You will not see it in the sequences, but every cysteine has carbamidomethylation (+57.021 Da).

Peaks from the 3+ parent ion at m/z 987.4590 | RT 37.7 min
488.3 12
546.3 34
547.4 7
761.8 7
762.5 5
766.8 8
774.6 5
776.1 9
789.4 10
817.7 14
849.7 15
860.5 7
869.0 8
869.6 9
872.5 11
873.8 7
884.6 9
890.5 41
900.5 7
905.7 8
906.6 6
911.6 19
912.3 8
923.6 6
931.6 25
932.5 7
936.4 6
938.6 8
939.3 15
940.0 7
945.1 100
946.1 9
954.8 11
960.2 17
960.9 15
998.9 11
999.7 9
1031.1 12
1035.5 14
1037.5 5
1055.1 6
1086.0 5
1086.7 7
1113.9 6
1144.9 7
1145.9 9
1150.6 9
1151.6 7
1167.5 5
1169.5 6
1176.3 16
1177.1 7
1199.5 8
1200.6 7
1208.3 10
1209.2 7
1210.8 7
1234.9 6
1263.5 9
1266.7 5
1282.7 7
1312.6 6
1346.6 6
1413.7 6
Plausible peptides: {"IDSLLENDRQQTHM[Oxidation]LDVM[Oxidation]QDHFSR": 0.99}
Molecular formula: C122H194N38O44S2 | Calculated monoisotopic mass: 2959.3553 Da | Mass error: -0.0 ppm | Explained intensity: 31% | Bond coverage: 12 of 23 | Protein match: Clusterin (CLU, P10909) | Position in protein: 159-182 | Species: Homo sapiens | Precursor neutral mass: 2959.355 Da | Residues whose order the peaks leave open: I1-D2, S3-L4, L5-E6, N7-D8, R9-Q11, L15-D16, Q19-D20, H21-R24
Labelled peaks: y4 at 546.3, y4 13C at 547.4, b13-H2O²⁺ at 766.8, b13²⁺ at 776.1, y6 at 789.4, b14²⁺ at 849.7, a8 at 872.5, b8 at 900.5, y22³⁺ at 911.6, y7 at 936.4, y16²⁺ at 1031.1, y8 at 1035.5, b18²⁺ at 1086.7, y18²⁺ at 1145.9, b19²⁺ or y9 at 1150.6, b10-NH3 at 1167.5, b20²⁺ at 1208.3, y10 at 1263.5, y20²⁺ at 1266.7, b11 at 1312.6, b12 at 1413.7

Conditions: Source organism: Homo sapiens. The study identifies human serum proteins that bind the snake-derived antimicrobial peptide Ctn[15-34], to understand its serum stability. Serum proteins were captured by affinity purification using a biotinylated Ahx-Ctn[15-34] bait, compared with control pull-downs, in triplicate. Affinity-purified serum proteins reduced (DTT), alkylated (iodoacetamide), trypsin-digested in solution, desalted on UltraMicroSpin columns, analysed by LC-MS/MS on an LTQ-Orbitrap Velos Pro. enzyme=trypsin. Fragment spectra were generated by CID and measured on LTQ Orbitrap Velos. MS2 resolution: low (0.5 m/z tolerance).